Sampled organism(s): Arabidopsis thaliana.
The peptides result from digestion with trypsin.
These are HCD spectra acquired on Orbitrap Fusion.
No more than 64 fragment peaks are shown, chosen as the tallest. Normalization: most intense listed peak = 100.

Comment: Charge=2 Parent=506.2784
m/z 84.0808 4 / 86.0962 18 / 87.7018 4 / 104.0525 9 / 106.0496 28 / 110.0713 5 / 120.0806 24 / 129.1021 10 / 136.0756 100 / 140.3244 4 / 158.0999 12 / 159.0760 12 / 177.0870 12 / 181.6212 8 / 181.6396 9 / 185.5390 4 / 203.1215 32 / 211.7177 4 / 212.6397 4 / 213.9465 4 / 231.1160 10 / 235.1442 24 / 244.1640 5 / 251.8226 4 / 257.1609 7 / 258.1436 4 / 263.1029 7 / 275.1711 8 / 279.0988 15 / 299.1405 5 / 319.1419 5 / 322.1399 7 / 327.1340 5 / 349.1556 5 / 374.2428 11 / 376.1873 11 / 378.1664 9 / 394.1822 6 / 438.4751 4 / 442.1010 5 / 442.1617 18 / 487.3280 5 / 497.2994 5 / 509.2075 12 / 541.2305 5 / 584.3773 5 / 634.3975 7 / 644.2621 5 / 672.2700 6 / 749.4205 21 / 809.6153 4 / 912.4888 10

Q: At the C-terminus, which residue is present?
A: K, that is, lysine.

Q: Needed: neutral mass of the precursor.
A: Subtract 1.00728 from the m/z and multiply the result by 2: 1010.542 Da.

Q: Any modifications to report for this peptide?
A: The answer is no.

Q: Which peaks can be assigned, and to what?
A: 84.0808 = immonium K-17; 86.0962 = immonium L/I; 120.0806 = immonium F; 129.1021 = y1-18; 136.0756 = immonium Y; 235.1442 = a2; 244.1640 = y4^2+; 257.1609 = y2-18; 258.1436 = y2-17; 263.1029 = int DF; 275.1711 = y2; 279.0988 = int YD; 374.2428 = y3; 376.1873 = int DFI; 378.1664 = b3; 487.3280 = y4; 634.3975 = y5; 749.4205 = y6; 912.4888 = y7

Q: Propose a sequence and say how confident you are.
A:
1. VYDFIVQK, high, 99%

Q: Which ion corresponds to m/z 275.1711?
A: The peak at m/z 275.1711 belongs to y2, i.e. the last 2 residues (QK), charge 1+.

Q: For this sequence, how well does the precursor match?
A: The m/z calculates to 506.2791, so the error is -1.4 ppm.

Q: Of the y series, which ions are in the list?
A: y2, y3, y4, y5, y6 and y7.

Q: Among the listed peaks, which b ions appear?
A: b3.